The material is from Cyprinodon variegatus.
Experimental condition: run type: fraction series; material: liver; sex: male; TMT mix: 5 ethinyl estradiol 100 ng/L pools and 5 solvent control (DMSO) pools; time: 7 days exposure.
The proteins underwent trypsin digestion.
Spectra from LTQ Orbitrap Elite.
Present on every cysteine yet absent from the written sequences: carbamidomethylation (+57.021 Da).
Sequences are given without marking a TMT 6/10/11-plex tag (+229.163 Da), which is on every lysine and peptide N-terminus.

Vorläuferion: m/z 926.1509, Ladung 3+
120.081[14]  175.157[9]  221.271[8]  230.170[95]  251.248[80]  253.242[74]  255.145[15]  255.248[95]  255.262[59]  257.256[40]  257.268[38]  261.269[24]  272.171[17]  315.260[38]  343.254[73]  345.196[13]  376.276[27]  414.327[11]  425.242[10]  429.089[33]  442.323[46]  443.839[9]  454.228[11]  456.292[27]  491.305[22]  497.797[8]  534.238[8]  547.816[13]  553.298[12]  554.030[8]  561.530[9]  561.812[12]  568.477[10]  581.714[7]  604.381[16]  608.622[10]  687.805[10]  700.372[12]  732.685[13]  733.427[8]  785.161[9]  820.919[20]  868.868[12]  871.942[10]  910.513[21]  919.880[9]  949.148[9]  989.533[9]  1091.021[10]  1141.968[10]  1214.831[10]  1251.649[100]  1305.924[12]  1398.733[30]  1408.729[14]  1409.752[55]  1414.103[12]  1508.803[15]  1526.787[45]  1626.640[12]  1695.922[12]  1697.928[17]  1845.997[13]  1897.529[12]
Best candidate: DKYQEEFQNFQQELDK (confidence 99%)
Modified residues: only the fixed ones
Precursor mass error: -0.6 ppm
Backbone bonds with an ion: 11 of 15
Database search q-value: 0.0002
Protein's organism: Cyprinodon variegatus
Order not shown by the fragments: K2-E5
Identified fragments:
| m/z | ion |
|---|---|
| 120.081 | imm F |
| 230.170 | whole tag |
| 345.196 | b1 |
| 376.276 | y1 |
| 491.305 | y2 |
| 553.298 | b5-NH3²⁺ |
| 561.812 | b5²⁺ |
| 604.381 | y3 |
| 733.427 | y4 |
| 820.919 | b9²⁺ |
| 989.533 | y6 |
| 1251.649 | b6 |
| 1398.733 | b7 |
| 1526.787 | b8 |